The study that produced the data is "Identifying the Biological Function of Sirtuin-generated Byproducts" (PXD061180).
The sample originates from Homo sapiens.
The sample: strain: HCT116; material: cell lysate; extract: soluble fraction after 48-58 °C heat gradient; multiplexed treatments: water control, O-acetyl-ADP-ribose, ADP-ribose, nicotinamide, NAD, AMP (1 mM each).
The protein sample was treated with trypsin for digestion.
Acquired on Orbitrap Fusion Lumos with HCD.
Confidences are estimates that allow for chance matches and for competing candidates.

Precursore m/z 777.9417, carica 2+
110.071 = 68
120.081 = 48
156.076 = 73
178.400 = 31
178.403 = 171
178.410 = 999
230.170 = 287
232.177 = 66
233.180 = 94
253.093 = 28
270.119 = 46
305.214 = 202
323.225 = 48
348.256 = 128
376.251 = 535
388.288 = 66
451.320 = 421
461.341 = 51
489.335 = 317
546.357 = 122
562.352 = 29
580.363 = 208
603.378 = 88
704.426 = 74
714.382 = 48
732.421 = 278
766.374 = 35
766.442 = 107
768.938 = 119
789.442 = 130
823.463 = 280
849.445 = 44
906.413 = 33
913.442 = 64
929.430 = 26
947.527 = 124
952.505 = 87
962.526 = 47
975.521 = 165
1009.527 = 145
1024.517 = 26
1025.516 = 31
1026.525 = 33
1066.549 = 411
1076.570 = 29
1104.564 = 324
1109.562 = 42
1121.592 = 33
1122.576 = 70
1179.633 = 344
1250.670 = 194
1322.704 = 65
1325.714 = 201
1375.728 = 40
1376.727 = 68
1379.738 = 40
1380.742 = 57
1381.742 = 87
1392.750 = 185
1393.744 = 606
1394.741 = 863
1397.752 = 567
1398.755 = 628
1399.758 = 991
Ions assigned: 451.32 y1; 580.36 y2; 766.44 y3; 823.46 y4; 952.51 y5; 1009.53 y6; 1066.55 y7; 1179.63 y8; 376.25 b1; 489.34 b2; 546.36 b3; 603.38 b4; 732.42 b5; 789.44 b6; 975.52 b7; 1104.56 b8; 562.35 y2-H2O; 348.26 a1; 461.34 a2; 704.43 a5; 947.53 a7; 1076.57 a8; 768.94 precursor-H2O²⁺; 305.21 tag ion
Peptide: [TMTpro]-ALGGEGWEK[TMTpro] [secure]
Elemental formula: C58[13C]14H113N13[15N]4O20; Calculated monoisotopic mass: 1553.8699 Da; Error: -0.7 ppm; Intensity explained: 40%; Bonds covered: 8 of 8; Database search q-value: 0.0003; Neutral mass: 1553.869 Da; Residues the ladder does not order: none